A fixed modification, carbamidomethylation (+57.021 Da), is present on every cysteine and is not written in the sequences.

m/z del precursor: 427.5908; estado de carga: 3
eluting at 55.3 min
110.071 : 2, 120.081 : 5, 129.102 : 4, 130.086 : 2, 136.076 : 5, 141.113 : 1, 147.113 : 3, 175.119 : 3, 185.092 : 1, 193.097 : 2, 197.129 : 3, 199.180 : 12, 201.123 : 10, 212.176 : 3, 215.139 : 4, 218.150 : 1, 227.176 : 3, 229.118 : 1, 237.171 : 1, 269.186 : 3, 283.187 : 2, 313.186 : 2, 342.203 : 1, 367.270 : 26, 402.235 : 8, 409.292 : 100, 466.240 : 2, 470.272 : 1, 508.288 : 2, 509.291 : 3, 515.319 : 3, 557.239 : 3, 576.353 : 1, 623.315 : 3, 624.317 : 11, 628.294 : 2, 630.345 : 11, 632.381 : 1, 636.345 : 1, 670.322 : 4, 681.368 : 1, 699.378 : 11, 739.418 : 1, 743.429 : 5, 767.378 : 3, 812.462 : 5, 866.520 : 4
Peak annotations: immonium H (110.071), y1-H2O+ (129.102), y1-NH3+ (130.086), y1+ (147.113), a2+ (215.139), y4+ (470.272), y7-H2O+ (681.368), y7+ (699.378), y8+ (812.462)
Leading candidate: EIILIGTAHVSK
P(correct): 90%
Other candidates: none
Modified residues: none
Precursor error: +0.5 ppm
Bonds covered: 4 of 11
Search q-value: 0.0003
Observed mass: 1279.751 Da

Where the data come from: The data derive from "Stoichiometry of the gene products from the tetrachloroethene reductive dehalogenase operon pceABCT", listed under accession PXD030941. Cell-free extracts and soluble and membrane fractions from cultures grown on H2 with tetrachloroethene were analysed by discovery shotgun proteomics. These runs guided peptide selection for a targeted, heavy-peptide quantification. Digestion of the proteins employed trypsin. Which instrument? Orbitrap Exploris 480.